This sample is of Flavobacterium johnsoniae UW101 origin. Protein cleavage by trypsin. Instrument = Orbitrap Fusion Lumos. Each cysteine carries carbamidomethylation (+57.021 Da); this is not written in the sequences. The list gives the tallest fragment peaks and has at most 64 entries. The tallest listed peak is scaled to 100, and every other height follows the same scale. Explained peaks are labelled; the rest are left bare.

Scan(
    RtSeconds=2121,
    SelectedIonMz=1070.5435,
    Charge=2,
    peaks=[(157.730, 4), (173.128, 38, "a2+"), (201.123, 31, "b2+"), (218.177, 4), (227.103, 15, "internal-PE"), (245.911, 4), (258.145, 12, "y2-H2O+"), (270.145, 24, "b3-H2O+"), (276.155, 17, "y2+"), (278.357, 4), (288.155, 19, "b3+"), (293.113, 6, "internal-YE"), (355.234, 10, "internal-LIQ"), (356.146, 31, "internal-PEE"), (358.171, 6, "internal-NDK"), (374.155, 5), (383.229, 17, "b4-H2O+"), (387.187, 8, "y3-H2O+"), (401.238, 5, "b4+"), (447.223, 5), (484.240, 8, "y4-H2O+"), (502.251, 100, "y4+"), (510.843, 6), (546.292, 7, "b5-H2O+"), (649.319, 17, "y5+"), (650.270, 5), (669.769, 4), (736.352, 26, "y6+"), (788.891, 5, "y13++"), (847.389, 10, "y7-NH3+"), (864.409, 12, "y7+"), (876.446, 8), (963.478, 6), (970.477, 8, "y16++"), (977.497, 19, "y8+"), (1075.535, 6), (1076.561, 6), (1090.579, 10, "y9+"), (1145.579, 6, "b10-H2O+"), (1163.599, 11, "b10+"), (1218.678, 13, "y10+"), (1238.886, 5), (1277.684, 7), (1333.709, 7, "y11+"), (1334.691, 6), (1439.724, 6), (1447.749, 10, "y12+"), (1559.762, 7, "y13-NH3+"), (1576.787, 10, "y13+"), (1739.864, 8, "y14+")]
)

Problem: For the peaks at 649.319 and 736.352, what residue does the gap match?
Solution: They sit 87.033 apart, and that matches serine (S) (residue mass 87.032).

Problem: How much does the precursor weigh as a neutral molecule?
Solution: Result 2139.072 Da; calc: (m/z − 1.00728) × 2.

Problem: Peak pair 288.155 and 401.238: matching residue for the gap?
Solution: The match is leucine or isoleucine (L/I): gap 113.083, residue mass 113.084.

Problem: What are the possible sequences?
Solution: {"TVSLYENDKLIQSFPEEK": "99%"}

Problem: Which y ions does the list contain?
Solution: y2, y4, y5, y6, y7, y8, y9, y10, y11, y12, y13, y14 and y16.

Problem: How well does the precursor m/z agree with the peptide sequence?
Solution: Compared with the calculated m/z (1070.5441), the error amounts to -0.5 ppm.

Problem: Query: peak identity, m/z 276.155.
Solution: At m/z 276.155: y2+, corresponding to the last 2 residues (EK), charge 1+.

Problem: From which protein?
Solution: beta-N-acetylhexosaminidase (Fjoh_4808, A5FAG5), residues 643 to 660.